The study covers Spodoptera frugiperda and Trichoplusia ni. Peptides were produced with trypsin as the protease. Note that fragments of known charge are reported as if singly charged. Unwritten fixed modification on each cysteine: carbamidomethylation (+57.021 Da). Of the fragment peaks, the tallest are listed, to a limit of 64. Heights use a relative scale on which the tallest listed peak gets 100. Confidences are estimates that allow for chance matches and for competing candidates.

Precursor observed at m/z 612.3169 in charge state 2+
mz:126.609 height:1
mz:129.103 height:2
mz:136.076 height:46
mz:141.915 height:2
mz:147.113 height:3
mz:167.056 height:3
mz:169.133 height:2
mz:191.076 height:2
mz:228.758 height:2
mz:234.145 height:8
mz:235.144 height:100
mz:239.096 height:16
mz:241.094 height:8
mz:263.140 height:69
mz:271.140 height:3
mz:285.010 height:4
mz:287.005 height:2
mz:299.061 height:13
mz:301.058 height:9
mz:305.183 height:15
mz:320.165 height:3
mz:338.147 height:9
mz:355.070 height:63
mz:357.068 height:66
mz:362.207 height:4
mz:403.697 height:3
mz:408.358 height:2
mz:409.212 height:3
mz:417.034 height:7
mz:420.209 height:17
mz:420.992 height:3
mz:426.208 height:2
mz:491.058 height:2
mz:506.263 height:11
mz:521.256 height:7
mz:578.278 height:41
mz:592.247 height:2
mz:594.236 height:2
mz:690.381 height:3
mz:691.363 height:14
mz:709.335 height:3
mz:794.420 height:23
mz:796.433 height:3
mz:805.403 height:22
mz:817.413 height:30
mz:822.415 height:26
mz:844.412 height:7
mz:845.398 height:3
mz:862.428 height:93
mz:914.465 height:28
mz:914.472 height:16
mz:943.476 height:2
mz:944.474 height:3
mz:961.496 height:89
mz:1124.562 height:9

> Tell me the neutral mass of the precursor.
1222.619 Da [(m/z − 1.00728) × 2].

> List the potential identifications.
VYVGNLGTN(+0.98)ASK
Confidence: high, 99%

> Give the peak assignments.
m/z 129.103: y1-H2O+
m/z 136.076: imm. Y
m/z 147.113: y1+
m/z 234.145: y2+
m/z 235.144: a2+
m/z 263.140: b2+
m/z 271.140: internal VGN
m/z 305.183: y3+
m/z 362.207: b3+
m/z 420.209: y4+
m/z 521.256: y5+
m/z 578.278: y6+
m/z 691.363: y7+
m/z 805.403: y8+
m/z 844.412: y9-H2O+
m/z 845.398: y9-NH3+
m/z 862.428: y9+
m/z 943.476: y10-H2O+
m/z 944.474: y10-NH3+
m/z 961.496: y10+
m/z 1124.562: y11+

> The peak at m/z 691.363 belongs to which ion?
m/z 691.363 represents y7+, namely the last 7 residues (LGTNASK), charge 1+.